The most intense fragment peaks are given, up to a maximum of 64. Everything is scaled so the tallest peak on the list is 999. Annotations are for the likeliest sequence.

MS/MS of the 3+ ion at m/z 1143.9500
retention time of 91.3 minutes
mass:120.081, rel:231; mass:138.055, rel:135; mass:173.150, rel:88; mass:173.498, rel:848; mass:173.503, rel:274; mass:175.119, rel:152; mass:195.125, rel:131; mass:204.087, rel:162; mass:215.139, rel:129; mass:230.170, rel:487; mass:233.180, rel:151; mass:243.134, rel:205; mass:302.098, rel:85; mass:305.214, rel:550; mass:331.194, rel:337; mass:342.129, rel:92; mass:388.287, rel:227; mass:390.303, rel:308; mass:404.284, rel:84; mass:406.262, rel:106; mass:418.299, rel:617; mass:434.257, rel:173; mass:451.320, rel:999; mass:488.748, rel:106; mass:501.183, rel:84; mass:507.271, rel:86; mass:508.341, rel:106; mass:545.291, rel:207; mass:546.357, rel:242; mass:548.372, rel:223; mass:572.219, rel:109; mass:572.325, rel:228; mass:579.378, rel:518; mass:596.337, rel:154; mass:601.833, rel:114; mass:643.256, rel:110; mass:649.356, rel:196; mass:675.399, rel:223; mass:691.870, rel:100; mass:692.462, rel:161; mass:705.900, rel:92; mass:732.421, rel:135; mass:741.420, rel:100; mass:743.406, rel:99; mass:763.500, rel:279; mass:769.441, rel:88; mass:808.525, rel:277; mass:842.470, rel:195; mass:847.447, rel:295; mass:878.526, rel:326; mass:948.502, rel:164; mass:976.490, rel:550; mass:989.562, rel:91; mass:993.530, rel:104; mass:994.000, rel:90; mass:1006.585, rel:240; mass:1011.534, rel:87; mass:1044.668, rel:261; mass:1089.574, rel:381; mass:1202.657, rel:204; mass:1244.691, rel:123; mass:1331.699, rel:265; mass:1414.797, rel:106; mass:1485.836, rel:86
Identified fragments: {"451.320": "y(1)", "579.378": "y(2)", "692.462": "y(3)", "763.500": "y(4)", "878.526": "y(5)", "1006.585": "y(6)", "572.325": "y(7)^2+", "1244.691": "y(8)", "1414.797": "y(10)", "1485.836": "y(11)", "993.530": "y(16)^2+", "418.299": "b(1)", "546.357": "b(2)", "675.399": "b(3)", "732.421": "b(4)", "847.447": "b(5)", "976.490": "b(6)", "1089.574": "b(7)", "1202.657": "b(8)", "1331.699": "b(9)", "989.562": "y(6)-17", "390.303": "a(1)", "948.502": "a(6)", "215.139": "internal LT", "243.134": "internal EI", "302.098": "internal EGD", "305.214": "whole tag"}
Suggested sequence: (tmtpro)-LQEGDEILELNGESIAGLTHQDALQK(tmtpro)
Estimated probability: 99%
Modified residues: a TMTpro tag on the N-terminus and a TMTpro tag on K26; Formula: C136[13C]14H247N35[15N]4O51; Error: -0.1 ppm; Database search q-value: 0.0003; Protein match: Pro-interleukin-16 (Il16, A0A8I6AF93); Protein positions: 360-385; Species: Rattus norvegicus; Observed mass: 3428.828 Da

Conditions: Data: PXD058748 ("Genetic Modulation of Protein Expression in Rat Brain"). Organism of origin: Rattus norvegicus. Experimental condition: material: whole brain. Digestion enzyme: trypsin. These are HCD spectra acquired on Orbitrap Fusion.